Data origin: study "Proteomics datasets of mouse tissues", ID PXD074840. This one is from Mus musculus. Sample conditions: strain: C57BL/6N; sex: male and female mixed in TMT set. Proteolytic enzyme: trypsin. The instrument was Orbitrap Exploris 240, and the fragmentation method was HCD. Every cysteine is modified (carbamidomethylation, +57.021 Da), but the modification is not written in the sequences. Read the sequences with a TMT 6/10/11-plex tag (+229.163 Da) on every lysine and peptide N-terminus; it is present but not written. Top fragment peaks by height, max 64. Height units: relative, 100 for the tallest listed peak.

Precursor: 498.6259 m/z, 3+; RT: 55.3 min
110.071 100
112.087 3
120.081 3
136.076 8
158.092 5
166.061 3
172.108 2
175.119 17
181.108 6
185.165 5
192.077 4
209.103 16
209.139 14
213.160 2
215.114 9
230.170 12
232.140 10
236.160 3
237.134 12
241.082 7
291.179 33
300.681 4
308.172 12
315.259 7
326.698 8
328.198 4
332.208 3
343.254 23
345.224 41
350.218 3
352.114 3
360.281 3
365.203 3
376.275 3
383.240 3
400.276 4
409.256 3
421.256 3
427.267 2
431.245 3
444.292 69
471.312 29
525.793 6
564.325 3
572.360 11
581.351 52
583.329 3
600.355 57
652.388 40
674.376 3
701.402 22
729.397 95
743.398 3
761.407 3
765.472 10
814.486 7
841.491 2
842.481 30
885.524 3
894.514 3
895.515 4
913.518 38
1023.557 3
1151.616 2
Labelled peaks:
175.119: y1 +R
232.140: y2 +G
345.224: y3 +I
444.292: y4 +V
581.351: y5 +H
291.179: y5 2+
652.388: y6 +A
326.698: y6 2+
765.472: y7 +I
383.240: y7 2+
894.514: y8 +E
1023.557: y9 +E
1151.616: y10 +Q
343.254: b1 +I
471.312: b2 +Q
600.355: b3 +E
729.397: b4 +E
842.481: b5 +I
913.518: b6 +A
525.793: b7 2+ +H
158.092: y1-NH3
215.114: y2-NH3
328.198: y3-NH3
427.267: y4-NH3
564.325: y5-NH3
583.329: b3-NH3
895.515: b6-H2O
315.259: a1
572.360: a3
701.402: a4
814.486: a5
885.524: a6
181.108: internal AH-CO
185.165: internal VI-CO
209.103: internal AH
209.139: internal HV-CO
213.160: internal VI
237.134: internal HV
308.172: internal AHV
350.218: internal HVI
421.256: internal IAHV
110.071: imm(H)
112.087: imm(R-NH3)
230.170: tag ion
Match: IQEEIAHVIGR (confident, 99%)
Precursor mass error: -0.4 ppm
Species: Mus musculus
Residues the ladder does not order: none